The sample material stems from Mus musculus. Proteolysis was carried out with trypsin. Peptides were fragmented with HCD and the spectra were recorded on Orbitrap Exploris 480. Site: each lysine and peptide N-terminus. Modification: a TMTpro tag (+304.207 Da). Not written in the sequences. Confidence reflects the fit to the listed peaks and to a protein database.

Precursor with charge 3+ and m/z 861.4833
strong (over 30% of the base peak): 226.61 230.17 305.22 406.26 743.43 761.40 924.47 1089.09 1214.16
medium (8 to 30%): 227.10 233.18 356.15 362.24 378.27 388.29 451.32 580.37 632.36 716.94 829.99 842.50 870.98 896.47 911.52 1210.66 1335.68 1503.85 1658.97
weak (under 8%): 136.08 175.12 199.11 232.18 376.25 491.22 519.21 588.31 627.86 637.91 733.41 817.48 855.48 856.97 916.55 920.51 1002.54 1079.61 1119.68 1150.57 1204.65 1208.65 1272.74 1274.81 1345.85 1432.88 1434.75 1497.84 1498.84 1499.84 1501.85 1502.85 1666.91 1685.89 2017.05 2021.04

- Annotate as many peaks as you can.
  451.32 = y1+ +K, 580.37 = y2+ +E, 743.43 = y3+ +Y, 842.50 = y4+ +V, 1274.81 = y5+ +K, 637.91 = y5++, 1345.85 = y6+ +A, 1432.88 = y7+ +S, 716.94 = y7++, 1658.97 = y9+ +PE, 829.99 = y9++, 911.52 = y10++ +Y, 1089.09 = y13++ +PEE, 406.26 = b1+ +T, 632.36 = b3+ +PE, 761.40 = b4+ +E, 924.47 = b5+ +Y, 1150.57 = b7+ +PE, 870.98 = b10++ +SAK, 920.51 = b11++ +V, 378.27 = a1+, 733.41 = a4+, 896.47 = a5+, 855.48 = parent-H2O+++, 199.11 = int(PE-CO), 227.10 = int(PE), 356.15 = int(PEE), 519.21 = int(PEEY), 817.48 = int(PESAK), 916.55 = int(PESAKV), 136.08 = imm(Y), 305.22 = tag ion

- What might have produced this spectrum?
  TPEEYPESAKVYEK
How sure: 99%

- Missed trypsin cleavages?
  Cleavage did not occur after K10; the total is 1.

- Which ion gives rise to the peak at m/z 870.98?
  That peak, m/z 870.98, is b10++: the first 10 residues (TPEEYPESAK), charge 2+.